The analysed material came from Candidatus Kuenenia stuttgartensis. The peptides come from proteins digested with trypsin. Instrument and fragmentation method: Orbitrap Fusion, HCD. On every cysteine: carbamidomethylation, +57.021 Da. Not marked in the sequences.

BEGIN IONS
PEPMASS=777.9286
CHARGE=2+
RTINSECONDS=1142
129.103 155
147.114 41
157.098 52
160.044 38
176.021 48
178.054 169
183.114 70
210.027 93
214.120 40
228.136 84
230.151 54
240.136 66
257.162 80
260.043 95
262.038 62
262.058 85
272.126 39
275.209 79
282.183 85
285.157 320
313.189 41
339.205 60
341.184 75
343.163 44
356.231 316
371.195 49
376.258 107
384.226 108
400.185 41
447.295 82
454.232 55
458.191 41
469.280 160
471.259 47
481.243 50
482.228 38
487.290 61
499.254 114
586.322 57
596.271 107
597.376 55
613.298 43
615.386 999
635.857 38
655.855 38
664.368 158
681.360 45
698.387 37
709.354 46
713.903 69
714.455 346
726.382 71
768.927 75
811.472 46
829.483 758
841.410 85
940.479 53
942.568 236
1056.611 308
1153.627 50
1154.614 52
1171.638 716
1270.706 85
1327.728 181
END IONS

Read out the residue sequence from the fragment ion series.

The 2+ precursor ion, m/z 777.9286, has neutral mass 1553.843 Da.

y series (read from the C-terminus; start 19.018, water plus a proton):
y1 147.114: +128.096 = K
y2 275.209: +128.095 = K
y3 376.258: +101.049 = T
y4 447.295: +71.037 = A
y6 615.386: +168.091 = a gap that could be A + P
y7 714.455: +99.069 = V
y8 829.483: +115.028 = D
y9 942.568: +113.085 = L/I
y10 1056.611: +114.043 = N
y11 1171.638: +115.027 = D
y12 1270.706: +99.068 = V
y13 1327.728: +57.022 = G
From the last y ion to the whole peptide (MH+): 227.12 = a gap that could be A + R, or L/I + N, or Q + V

Reading the b ions from the N-terminus, with a proton (1.007) as the start:
b(n) 228.136: +227.129 = a gap that could be A + R, or L/I + N, or Q + V
b(n) 285.157: +57.021 = G
b(n) 384.226: +99.069 = V
b(n) 499.254: +115.028 = D
b(n) 613.298: +114.044 = N
b(n) 726.382: +113.084 = L/I
b(n) 841.410: +115.028 = D
b(n) 940.479: +99.069 = V

These steps get as far as [gap 227.129]GVDNLDV[gap 168.091]ATKK, leaving the gaps open. Each L may be isoleucine.

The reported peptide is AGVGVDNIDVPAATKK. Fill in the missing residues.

- AGV: calculated 227.127, observed 227.129
- PA: calculated 168.090, observed 168.091
Total: 1553.841 Da calculated, 1553.843 Da from the precursor.

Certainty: 0.99
Peak labels: y1-H2O at 129.103, y1 at 147.114, int(GV) at 157.098, int(GVG) at 214.120, b3 at 228.136, int(TK) at 230.151, int(PAA) at 240.136, a4 at 257.162, int(GVD) at 272.126, y2 at 275.209, b4 at 285.157, int(GVGV) at 313.189, int(VPAA) at 339.205, int(PAAT) at 341.184, int(DNI) at 343.163, a5 at 356.231, int(VGVD) at 371.195, y3 at 376.258, b5 at 384.226, y4 at 447.295, int(DNID) at 458.191, int(PAATK) at 469.280, a6 at 471.259, b6-H2O at 481.243, b6 at 499.254, y11++ at 586.322, b7-NH3 at 596.271, y6-H2O at 597.376, b7 at 613.298, y6 at 615.386, y12++ at 635.857, y13-NH3++ at 655.855, y13++ at 664.368, a8 at 698.387, b8-NH3 at 709.354, y14++ at 713.903, y7 at 714.455, b8 at 726.382, precursor-H2O++ at 768.927, y8-H2O at 811.472, y8 at 829.483, b9 at 841.410, b10 at 940.479, y9 at 942.568, y10 at 1056.611, y11-H2O at 1153.627, y11-NH3 at 1154.614, y11 at 1171.638, y12 at 1270.706, y13 at 1327.728